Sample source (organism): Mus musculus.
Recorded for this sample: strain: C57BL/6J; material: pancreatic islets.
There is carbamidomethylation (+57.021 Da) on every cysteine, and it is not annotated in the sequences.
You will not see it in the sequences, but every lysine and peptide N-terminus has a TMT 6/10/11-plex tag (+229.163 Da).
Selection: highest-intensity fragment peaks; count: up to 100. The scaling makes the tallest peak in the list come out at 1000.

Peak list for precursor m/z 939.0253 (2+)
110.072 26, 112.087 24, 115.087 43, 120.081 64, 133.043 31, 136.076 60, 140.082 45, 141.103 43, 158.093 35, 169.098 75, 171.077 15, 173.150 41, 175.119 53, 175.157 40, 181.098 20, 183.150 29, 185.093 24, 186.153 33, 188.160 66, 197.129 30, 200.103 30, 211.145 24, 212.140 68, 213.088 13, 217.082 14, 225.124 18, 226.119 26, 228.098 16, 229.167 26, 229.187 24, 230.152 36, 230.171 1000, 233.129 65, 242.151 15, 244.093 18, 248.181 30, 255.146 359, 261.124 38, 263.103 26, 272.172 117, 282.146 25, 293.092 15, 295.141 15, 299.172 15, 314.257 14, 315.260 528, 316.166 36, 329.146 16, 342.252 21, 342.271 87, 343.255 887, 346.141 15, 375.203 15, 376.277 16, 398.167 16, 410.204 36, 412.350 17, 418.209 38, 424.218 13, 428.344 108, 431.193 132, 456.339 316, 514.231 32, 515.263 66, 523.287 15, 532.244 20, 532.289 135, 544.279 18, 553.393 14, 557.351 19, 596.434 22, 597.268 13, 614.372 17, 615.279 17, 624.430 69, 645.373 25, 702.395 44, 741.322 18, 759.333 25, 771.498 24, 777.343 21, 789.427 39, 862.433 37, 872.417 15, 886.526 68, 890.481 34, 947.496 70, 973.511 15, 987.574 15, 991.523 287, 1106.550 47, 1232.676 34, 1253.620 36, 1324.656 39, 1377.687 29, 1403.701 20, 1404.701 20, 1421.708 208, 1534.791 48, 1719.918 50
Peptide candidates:
- LLPAFN(deam)TTSGLPYPR: 0.99
PTMs: deamidation on N6
Explained intensity: 79%
Protein: ER degradation-enhancing alpha-mannosidase-like protein 3 (Edem3, Q2HXL6)
Location: 191-205
Species: Mus musculus
Observed mass: 1876.036 Da
Stretches of unproven order: P12-Y13
Fragment annotation: 175.119 y1 | 272.172 y2 | 532.289 y4 | 645.373 y5 | 702.395 y6 | 789.427 y7 | 890.481 y8 | 991.523 y9 | 1106.550 y10 | 1253.620 y11 | 1324.656 y12 | 1421.708 y13 | 1534.791 y14 | 343.255 b1 | 456.339 b2 | 553.393 b3 | 624.430 b4 | 771.498 b5 | 886.526 b6 | 987.574 b7 | 1232.676 b10 | 158.093 y1-NH3 | 255.146 y2-NH3 | 418.209 y3-NH3 | 515.263 y4-NH3 | 973.511 y9-H2O | 1403.701 y13-H2O | 315.260 a1 | 428.344 a2 | 596.434 a4 | 141.103 internal-PA-CO | 169.098 internal-PA | 183.150 internal-LP-CO | 211.145 internal-LP | 217.082 internal-N(deam)T | 233.129 internal-PY-CO | 261.124 internal-PY | 263.103 internal-FN(deam) | 316.166 internal-PAF | 431.193 internal-PAFN(deam) | 532.244 internal-PAFN(deam)T | 112.087 imm(R-NH3) | 120.081 imm(F) | 136.076 imm(Y) | 230.171 whole tag | 1404.701 y13-H2O M+1